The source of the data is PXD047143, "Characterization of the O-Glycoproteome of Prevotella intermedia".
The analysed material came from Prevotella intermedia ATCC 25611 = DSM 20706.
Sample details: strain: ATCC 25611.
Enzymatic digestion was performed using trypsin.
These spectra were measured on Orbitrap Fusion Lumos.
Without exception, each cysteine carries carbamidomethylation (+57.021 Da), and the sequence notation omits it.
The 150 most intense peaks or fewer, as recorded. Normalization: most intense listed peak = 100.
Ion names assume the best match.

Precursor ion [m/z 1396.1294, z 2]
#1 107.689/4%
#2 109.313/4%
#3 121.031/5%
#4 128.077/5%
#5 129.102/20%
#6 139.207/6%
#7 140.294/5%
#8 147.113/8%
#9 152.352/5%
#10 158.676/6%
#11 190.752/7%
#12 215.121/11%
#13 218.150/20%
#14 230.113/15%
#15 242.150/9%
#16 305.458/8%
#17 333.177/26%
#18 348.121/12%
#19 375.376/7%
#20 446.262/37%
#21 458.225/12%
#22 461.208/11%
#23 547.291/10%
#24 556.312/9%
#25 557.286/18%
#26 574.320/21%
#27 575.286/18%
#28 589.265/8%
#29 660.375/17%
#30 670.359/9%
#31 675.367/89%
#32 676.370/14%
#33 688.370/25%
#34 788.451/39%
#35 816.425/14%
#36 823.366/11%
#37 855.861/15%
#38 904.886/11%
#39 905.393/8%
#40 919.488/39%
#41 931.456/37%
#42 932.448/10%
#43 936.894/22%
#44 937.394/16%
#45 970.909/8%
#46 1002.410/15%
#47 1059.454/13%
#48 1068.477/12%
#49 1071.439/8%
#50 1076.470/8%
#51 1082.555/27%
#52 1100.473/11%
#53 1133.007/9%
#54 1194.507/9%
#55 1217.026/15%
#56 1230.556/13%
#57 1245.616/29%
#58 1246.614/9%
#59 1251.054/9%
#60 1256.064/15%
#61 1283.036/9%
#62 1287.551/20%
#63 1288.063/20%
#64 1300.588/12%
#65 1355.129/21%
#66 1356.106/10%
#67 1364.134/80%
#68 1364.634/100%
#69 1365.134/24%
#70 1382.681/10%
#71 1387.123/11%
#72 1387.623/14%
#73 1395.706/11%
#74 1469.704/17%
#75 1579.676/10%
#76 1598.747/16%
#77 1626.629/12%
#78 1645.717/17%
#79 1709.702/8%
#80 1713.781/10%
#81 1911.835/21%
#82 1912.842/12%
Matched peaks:
147.113: y1
218.150: y2
333.177: y3
446.262: y4
574.320: y5
675.367: y6
788.451: y7
919.488: y8
1082.555: y9
1245.616: y10
1382.681: y11
1469.704: y12
1598.747: y13
1713.781: y14
1217.026: y20^2
575.286: b5
688.370: b6
816.425: b7
931.456: b8
1709.702: b14
936.894: b15^2
1002.410: b16^2
1287.551: b21^2
129.102: y1-18
556.312: y5-18
1911.835: y16-64
670.359: b6-18
1645.717: b14-64
1100.473: b18-18^2
547.291: a5
660.375: a6
1364.134: parent-64^2
1387.123: parent-18^2
230.113: int. TQ
242.150: int. LQ
348.121: int. MSE
458.225: int. SELQ
461.208: int. MSEL
676.370: y6+i
937.394: b15^2+i
1246.614: y10+i
1288.063: b21^2+i
1364.634: parent-64^2+i
1365.134: parent-64^2+2i
1387.623: parent-18^2+i
1912.842: y16-64+i
Best candidate: KVMSELQDM(ox)DESHYYMITQLDAK
Estimated probability: 99%
Not ruled out: -
Theoretical neutral mass: 2790.2551 Da
Precursor mass error: -3.9 ppm
Matched intensity: 75%
Neutral mass: 2790.244 Da
Order not fixed by the main ion series: K1-M3, S4-E5